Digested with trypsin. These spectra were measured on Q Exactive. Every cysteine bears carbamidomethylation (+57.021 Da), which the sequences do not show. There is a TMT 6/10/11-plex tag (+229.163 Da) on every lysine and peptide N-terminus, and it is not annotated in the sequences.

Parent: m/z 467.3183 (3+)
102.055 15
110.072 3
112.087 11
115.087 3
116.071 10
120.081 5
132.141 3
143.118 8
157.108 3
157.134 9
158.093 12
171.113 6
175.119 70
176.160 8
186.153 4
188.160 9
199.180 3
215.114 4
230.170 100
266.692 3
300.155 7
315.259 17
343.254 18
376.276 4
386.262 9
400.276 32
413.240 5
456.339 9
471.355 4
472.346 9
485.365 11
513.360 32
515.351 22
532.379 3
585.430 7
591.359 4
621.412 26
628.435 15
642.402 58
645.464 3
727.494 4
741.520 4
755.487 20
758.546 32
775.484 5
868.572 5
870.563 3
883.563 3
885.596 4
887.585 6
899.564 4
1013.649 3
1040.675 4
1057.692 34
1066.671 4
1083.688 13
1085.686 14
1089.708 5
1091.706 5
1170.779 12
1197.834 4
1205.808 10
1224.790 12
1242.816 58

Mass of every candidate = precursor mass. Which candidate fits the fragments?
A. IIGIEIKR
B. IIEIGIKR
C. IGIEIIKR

Candidate C. Totals of matched b and y ions: 11 for A, 9 for B and 13 for C.

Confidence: 99%
Peak assignments: 175.119 = y1 +R, 532.379 = y2 +K, 266.692 = y2++, 645.464 = y3 +I, 758.546 = y4 +I, 887.585 = y5 +E, 1057.692 = y7 +GI, 343.254 = b1 +I, 400.276 = b2 +G, 513.360 = b3 +I, 642.402 = b4 +E, 755.487 = b5 +I, 868.572 = b6 +I, 157.108 = y1-H2O, 158.093 = y1-NH3, 515.351 = y2-NH3, 628.435 = y3-NH3, 741.520 = y4-NH3, 870.563 = y5-NH3, 1040.675 = y7-NH3, 315.259 = a1, 485.365 = a3, 727.494 = a5, 143.118 = int(GI-CO), 171.113 = int(GI), 300.155 = int(GIE), 413.240 = int(GIEI), 102.055 = E immonium, 112.087 = R-NH3 immonium, 230.170 = tag ion